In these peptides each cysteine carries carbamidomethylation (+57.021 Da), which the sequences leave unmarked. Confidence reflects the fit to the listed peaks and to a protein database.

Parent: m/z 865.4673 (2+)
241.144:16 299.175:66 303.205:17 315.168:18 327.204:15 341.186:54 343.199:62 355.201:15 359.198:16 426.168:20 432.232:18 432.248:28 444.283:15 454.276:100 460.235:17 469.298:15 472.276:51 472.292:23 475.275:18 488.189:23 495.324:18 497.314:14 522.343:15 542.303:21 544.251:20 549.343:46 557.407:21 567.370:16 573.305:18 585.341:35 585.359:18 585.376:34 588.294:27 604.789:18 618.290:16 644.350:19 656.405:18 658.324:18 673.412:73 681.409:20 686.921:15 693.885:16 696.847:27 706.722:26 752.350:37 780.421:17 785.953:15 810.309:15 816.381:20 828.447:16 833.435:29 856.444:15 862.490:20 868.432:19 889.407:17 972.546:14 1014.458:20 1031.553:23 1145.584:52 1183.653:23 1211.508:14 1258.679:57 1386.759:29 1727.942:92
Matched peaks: 303.205 y3 +KVG, 432.248 y4 +E, 1031.553 y11, 1145.584 y13 +GG, 573.305 y13++, 1258.679 y14 +I, 359.198 b4, 472.276 b5 +I, 585.359 b6 +I, 828.447 y18-NH3++, 341.186 b4-H2O, 454.276 b5-H2O, 681.409 b8-H2O, 444.283 a5
Top hit: GVTTIIGGGDSVAAVEKVG
Estimated confidence: more likely than not
Observed mass: 1728.920 Da

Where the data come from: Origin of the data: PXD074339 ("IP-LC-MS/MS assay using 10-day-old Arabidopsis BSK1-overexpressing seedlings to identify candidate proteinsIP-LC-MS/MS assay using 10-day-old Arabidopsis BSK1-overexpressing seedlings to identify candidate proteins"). Taxonomy: Arabidopsis thaliana. Conditions of this sample: material: seedlings; time: 10 days; extract: anti-GFP immunoprecipitation. The protease used was trypsin. MS/MS on timsTOF Pro, fragmentation by CID.